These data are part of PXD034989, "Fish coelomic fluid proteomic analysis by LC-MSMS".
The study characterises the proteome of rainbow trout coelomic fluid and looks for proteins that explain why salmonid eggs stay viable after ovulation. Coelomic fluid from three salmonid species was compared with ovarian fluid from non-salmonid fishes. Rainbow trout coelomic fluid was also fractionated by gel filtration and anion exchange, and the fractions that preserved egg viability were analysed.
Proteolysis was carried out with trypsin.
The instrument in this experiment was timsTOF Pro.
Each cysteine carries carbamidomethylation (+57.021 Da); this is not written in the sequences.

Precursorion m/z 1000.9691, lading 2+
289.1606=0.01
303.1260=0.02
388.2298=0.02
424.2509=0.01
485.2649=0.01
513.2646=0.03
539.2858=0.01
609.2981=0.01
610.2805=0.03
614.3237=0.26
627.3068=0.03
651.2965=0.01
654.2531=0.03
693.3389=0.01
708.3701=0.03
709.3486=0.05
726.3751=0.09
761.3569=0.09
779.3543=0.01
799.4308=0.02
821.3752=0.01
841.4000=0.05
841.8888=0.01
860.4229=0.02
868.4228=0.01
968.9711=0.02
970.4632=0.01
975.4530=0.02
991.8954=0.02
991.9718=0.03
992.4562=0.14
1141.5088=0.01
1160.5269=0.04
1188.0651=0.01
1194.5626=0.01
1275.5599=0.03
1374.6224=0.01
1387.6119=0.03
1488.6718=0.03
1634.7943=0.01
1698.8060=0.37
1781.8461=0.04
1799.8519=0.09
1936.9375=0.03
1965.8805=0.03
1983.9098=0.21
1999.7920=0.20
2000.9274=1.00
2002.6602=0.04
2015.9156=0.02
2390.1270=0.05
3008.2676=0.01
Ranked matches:
#1 SNTPINVDGQDVM[+15.9949]PEVNR (0.99)
Modifications: oxidation on M13; Theoretical neutral mass: 1999.9269 Da; Precursor mass error: -1.6 ppm; Explained intensity: 76%; Bonds covered: 12 of 17; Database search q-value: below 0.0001
Assignments: 289.1606 = y2 | 388.2298 = y3 | 614.3237 = y5 | 761.3569 = y6 | 860.4229 = y7 | 975.4530 = y8 | 1160.5269 = y10 | 1275.5599 = y11 | 1374.6224 = y12 | 1488.6718 = y13 | 1698.8060 = y15 | 1799.8519 = y16 | 303.1260 = b3 | 513.2646 = b5 | 627.3068 = b6 | 726.3751 = b7 | 841.4000 = b8 | 1141.5088 = b11 | 1387.6119 = b13 | 1781.8461 = y16-H2O | 609.2981 = b6-H2O | 610.2805 = b6-NH3 | 708.3701 = b7-H2O | 709.3486 = b7-NH3 | 968.9711 = prec-CH4SO(2+) | 992.4562 = prec-NH3(2+) | 2000.9274 = prec | 424.2509 = int PINV